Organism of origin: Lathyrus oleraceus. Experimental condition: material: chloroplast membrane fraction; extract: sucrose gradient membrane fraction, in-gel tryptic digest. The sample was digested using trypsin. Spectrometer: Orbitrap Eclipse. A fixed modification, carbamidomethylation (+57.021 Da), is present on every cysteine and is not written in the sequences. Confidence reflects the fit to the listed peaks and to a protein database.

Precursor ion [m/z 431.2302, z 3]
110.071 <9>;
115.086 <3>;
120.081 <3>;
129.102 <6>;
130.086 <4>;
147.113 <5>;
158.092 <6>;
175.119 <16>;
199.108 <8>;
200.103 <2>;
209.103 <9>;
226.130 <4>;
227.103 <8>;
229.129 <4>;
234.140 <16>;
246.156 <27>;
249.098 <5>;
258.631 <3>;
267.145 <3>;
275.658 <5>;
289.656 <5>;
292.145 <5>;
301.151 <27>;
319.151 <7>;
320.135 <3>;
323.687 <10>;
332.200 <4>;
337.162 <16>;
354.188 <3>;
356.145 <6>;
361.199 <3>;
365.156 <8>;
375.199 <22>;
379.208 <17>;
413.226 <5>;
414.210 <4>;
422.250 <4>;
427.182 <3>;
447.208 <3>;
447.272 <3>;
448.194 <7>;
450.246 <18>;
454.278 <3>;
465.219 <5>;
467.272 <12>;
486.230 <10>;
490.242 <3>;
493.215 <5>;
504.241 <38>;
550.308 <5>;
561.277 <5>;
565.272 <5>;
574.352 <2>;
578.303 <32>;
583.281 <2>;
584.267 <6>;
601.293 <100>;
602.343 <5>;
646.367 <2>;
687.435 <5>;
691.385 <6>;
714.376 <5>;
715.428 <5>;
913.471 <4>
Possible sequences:
1. LQHAQLPEEAR (confidence 0.99)
Modified residues: none; Calculated monoisotopic mass: 1290.6680 Da; Bonds covered: 8 of 10; Protein: Uncharacterized protein (KIW84_071019, A0A9D4VH92); Species: Pisum sativum
Labelled peaks: imm. H = 110.071; y1-NH3 = 158.092; y1 = 175.119; internal-PE-CO = 199.108; internal-AQ = 200.103; internal-HA = 209.103; internal-PE = 227.103; y2-NH3 = 229.129; y2 = 246.156; b5^2 = 289.656; y5-H2O^2 = 292.145; y5^2 = 301.151; internal-QHA = 337.162; internal-PEE = 356.145; b3-H2O = 361.199; y3 = 375.199; b3 = 379.208; a4 = 422.250; internal-PEEA = 427.182; b4 = 450.246; internal-QHAQ = 465.219; y4-H2O = 486.230; y4 = 504.241; a5 = 550.308; b5-NH3 = 561.277; b5 = 578.303; y5-H2O = 583.281; y5-NH3 = 584.267; y5 = 601.293; b6 = 691.385; y6 = 714.376; y8 = 913.471